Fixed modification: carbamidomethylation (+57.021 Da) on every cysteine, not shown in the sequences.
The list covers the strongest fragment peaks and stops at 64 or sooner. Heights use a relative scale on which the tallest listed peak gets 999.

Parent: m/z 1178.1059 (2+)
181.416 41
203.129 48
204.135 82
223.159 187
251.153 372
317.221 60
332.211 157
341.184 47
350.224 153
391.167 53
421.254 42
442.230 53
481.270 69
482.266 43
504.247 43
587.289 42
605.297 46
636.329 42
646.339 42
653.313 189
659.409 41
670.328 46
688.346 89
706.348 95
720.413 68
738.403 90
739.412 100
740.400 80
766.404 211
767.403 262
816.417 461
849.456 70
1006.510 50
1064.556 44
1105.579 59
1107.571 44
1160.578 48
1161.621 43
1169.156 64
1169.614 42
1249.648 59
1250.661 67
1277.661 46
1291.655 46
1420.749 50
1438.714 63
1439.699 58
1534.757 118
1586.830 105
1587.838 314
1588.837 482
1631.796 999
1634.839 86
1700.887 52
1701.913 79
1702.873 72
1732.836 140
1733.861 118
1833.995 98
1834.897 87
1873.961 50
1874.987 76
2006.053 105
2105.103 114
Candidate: YTGSLTTPPCSEIVEWIVFR, 90%
Chemical formula: C108H163N25O32S
Calculated monoisotopic mass: 2354.1617 Da
Intensity explained: 30%
Backbone bonds with an ion: 7 of 19
Protein: Receptor-type tyrosine-protein phosphatase gamma (PTPRG, P23470)
Taxon: Homo sapiens
Residues the ladder does not order: Y1-T6, P9-C10, S11-V14, W16-I17, V18-R20
Labelled peaks:
181.416 41 ?
203.129 48 ?
204.135 82 ?
223.159 187 ?
251.153 372 ?
317.221 60 ?
332.211 157 ?
341.184 47 ?
350.224 153 ?
391.167 53 b4-H2O
421.254 42 y3
442.230 53 ?
481.270 69 ?
482.266 43 ?
504.247 43 b5-H2O
587.289 42 ?
605.297 46 b6-H2O
636.329 42 ?
646.339 42 ?
653.313 189 ?
659.409 41 ?
670.328 46 ?
688.346 89 ?
706.348 95 b7-H2O
720.413 68 y5
738.403 90 ?
739.412 100 ?
740.400 80 ?
766.404 211 ?
767.403 262 ?
816.417 461 y13^2
849.456 70 y6
1006.510 50 ?
1064.556 44 ?
1105.579 59 ?
1107.571 44 ?
1160.578 48 ?
1161.621 43 ?
1169.156 64 ?
1169.614 42 ?
1249.648 59 ?
1250.661 67 ?
1277.661 46 y10
1291.655 46 ?
1420.749 50 ?
1438.714 63 ?
1439.699 58 ?
1534.757 118 y12
1586.830 105 ?
1587.838 314 ?
1588.837 482 ?
1631.796 999 y13
1634.839 86 ?
1700.887 52 ?
1701.913 79 ?
1702.873 72 ?
1732.836 140 y14
1733.861 118 ?
1833.995 98 ?
1834.897 87 ?
1873.961 50 ?
1874.987 76 ?
2006.053 105 ?
2105.103 114 ?

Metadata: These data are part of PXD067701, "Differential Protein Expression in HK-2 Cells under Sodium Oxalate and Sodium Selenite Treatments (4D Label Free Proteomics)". Sample: Homo sapiens. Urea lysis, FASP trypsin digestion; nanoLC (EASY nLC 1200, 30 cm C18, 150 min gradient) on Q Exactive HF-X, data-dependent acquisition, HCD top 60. Sample conditions: strain: HK-2; material: cells. The peptides result from digestion with trypsin. MS2 fragmentation method: HCD.